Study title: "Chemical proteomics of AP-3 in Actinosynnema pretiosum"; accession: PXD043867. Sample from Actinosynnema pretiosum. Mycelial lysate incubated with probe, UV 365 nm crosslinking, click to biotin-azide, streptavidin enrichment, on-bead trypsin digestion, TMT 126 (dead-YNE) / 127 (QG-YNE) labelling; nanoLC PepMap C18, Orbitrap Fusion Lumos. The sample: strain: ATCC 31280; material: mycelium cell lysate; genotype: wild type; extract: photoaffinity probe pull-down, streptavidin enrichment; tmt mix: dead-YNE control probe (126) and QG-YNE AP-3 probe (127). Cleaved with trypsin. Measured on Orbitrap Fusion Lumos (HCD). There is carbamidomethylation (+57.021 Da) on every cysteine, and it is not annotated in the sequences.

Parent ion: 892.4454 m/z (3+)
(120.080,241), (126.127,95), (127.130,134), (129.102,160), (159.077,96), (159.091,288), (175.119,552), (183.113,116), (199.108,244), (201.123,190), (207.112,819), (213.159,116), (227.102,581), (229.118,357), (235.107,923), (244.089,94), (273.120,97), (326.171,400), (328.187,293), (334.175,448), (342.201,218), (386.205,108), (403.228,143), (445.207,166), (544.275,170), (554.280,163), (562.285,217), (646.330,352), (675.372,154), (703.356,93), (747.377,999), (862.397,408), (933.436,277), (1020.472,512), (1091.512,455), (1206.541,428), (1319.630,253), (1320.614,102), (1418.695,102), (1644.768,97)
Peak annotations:
175.119,y1+ +R
403.228,y3+ +ID
646.330,y5+ +GW
747.377,y6+ +T
862.397,y7+ +D
933.436,y8+ +A
1020.472,y9+ +S
1091.512,y10+ +A
1206.541,y11+ +D
1319.630,y12+ +I
1418.695,y13+ +V
1644.768,y15+ +PE
235.107,b2+ +SF
334.175,b3+ +V
562.285,b5+ +LD
675.372,b6+ +L
273.120,y2-NH3+
386.205,y3-NH3+
544.275,b5-H2O+
207.112,a2+
159.077,internal-AS
199.108,internal-PE-CO
201.123,internal-LD-CO
213.159,internal-VL
227.102,internal-PE
229.118,internal-LD
326.171,internal-PEV
328.187,internal-VLD
342.201,internal-LDL
554.280,internal-PEVID
120.080,imm F
159.091,imm W
Plausible peptides:
1. SFVLDLLDQPEVIDASADTGWIDR	99%
Theoretical neutral mass: 2674.3126 Da
Mass error: +0.7 ppm
Explained intensity: 92%
From protein: biotin carboxylase (KCV87_34620, A0AA45R489)
Organism: Actinosynnema pretiosum
Measured neutral mass: 2674.314 Da